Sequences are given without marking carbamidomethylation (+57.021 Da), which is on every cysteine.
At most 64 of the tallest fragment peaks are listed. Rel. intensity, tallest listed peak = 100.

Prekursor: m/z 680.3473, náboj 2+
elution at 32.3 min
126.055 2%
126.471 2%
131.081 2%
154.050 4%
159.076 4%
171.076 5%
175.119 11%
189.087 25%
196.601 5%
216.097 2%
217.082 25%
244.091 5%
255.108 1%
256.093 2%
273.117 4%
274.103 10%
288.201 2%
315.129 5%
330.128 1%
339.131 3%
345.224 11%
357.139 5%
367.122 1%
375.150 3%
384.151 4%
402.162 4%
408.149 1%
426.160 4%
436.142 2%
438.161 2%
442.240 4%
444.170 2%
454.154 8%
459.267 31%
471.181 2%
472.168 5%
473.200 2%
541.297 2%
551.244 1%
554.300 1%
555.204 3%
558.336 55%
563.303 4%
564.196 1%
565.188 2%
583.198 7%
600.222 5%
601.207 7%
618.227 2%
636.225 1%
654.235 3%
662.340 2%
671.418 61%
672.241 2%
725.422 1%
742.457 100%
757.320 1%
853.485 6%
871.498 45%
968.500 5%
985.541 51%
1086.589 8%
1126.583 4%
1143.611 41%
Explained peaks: 175.119 [y1], 288.201 [y2], 345.224 [y3], 459.267 [y4], 558.336 [y5], 671.418 [y6], 742.457 [y7], 871.498 [y8], 985.541 [y9], 1086.589 [y10], 1143.611 [y11], 217.082 [b2], 274.103 [b3], 375.150 [b4], 442.240 [y4-NH3], 725.422 [y7-NH3], 853.485 [y8-H2O], 1126.583 [y11-NH3], 563.303 [y11-H2O^2], 256.093 [b3-H2O], 357.139 [b4-H2O], 471.181 [b5-H2O], 472.168 [b5-NH3], 600.222 [b6-H2O], 601.207 [b6-NH3], 672.241 [b7-NH3], 189.087 [a2], 131.081 [int. GT-CO], 159.076 [int. GT], 216.097 [int. TN], 244.091 [int. NE], 255.108 [int. GTN-H2O], 273.117 [int. GTN], 315.129 [int. NEA], 402.162 [int. EGTN]
Sequence: SEGTNEALVNGIR - 0.99
Calculated mass: 1358.6790 Da; Bonds covered: 11 of 12; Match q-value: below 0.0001; Protein match: Pyridoxamine 5'-phosphate oxidase N-terminal domain-containing protein (SMACR_01281, A0A8S8ZZQ0)

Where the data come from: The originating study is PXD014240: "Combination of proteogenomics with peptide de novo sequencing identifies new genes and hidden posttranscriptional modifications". Source organism: Sordaria macrospora. Recorded for this sample: strain: R19027 (wild type); genotype: wild type; genome: PRJNA391581; material: mycelium; time: 7 days; medium: BMM liquid medium; method: trypsin digestion, pH 8. Protein cleavage by trypsin.